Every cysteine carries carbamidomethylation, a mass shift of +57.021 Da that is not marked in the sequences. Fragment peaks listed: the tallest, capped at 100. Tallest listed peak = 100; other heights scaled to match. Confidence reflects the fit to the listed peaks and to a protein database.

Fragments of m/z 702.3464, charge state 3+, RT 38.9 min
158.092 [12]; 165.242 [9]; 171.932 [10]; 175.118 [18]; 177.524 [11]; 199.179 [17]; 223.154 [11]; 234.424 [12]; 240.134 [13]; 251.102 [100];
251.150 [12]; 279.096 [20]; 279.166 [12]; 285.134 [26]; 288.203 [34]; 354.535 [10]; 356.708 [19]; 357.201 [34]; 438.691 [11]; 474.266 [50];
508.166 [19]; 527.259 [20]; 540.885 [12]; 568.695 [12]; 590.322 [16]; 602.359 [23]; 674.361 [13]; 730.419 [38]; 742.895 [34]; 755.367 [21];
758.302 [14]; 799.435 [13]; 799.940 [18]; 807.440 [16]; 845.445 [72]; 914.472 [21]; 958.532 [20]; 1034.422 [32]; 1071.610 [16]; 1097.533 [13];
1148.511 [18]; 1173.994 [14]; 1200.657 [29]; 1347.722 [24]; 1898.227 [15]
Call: DYNDIHFELIDQKGEIR, probability 99%
Modifications: none
Calculated mass: 2104.0225 Da
Precursor error: -2.5 ppm
Share of listed intensity explained: 73%
Cleavages seen: 13 of 16
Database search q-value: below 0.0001
Species: Flavobacterium johnsoniae
Neutral mass: 2104.017 Da
Ions assigned:
mz,ion
175.118,y_1
288.203,y_2
474.266,y_4
602.359,y_5
730.419,y_6
845.445,y_7
958.532,y_8
1071.610,y_9
1200.657,y_10
1347.722,y_11
674.361,y_11 2+
742.895,y_12 2+
799.435,y_13 2+
279.096,b_2
508.166,b_4
758.302,b_6
1034.422,b_8
158.092,y_1-NH3
356.708,y_6-H2O 2+
357.201,y_6-NH3 2+
251.102,a_2
223.154,int. IH-CO
251.150,int. IH
285.134,int. HF
527.259,int. IHFE
799.940,y_13 2+ 13C

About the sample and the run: Biological source: Flavobacterium johnsoniae UW101. Peptides were produced with trypsin as the protease. Analysis was carried out on Orbitrap Fusion Lumos.